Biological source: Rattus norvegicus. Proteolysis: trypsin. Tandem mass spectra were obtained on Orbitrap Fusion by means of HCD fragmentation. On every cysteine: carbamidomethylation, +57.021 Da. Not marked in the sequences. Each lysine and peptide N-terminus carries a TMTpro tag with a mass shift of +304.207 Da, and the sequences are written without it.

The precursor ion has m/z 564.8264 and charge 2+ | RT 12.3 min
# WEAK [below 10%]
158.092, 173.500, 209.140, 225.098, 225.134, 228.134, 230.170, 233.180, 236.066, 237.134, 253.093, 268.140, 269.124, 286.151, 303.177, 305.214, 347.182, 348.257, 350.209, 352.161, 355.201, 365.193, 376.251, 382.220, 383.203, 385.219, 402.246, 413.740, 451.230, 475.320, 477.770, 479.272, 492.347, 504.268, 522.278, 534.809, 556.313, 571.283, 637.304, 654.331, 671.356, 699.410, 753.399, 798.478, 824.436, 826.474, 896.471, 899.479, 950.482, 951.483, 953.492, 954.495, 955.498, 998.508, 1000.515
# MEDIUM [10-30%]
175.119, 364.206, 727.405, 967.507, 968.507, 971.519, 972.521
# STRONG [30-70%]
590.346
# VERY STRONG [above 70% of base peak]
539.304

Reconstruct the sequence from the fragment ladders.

A neutral mass of 1127.638 Da follows from the precursor at m/z 564.8264 with charge 2+.

Reading from the C-terminal end, the y series starts at water plus a proton (19.018):
y1 175.119: +156.101 = R
y2 303.177: +128.058 = Q
y3 402.246: +99.069 = V
y4 539.304: +137.058 = H
y5 654.331: +115.027 = D
y6 753.399: +99.068 = V
MH+ minus the last y ion: 375.25 = A with the terminal +304.21

b series, N-terminal residue first, counted from a proton (1.007):
b1 376.251: +375.244 = A with the terminal +304.21
b2 475.320: +99.069 = V
b3 590.346: +115.026 = D
b4 727.405: +137.059 = H
b5 826.474: +99.069 = V
(MH+ - H2O) less the final b ion: 284.16 = a gap that could be Q + R

The match is AVDHVQR (calculated mass 1127.637 Da).

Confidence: 99%
Fragment annotation: [(158.092, "y1-NH3"), (175.119, "y1"), (209.140, "int HV-CO"), (225.098, "int DH-CO"), (228.134, "int VQ"), (237.134, "int HV"), (253.093, "int DH"), (286.151, "y2-NH3"), (303.177, "y2"), (305.214, "tag ion"), (348.257, "a1"), (352.161, "int VDH"), (355.201, "b4-H2O²⁺"), (364.206, "b4²⁺"), (365.193, "int HVQ"), (376.251, "b1"), (385.219, "y3-NH3"), (402.246, "y3"), (413.740, "b5²⁺"), (451.230, "int VDHV"), (475.320, "b2"), (477.770, "b6²⁺"), (522.278, "y4-NH3"), (539.304, "y4"), (556.313, "precursor-NH3²⁺"), (590.346, "b3"), (637.304, "y5-NH3"), (654.331, "y5"), (699.410, "a4"), (727.405, "b4"), (753.399, "y6"), (798.478, "a5"), (826.474, "b5")]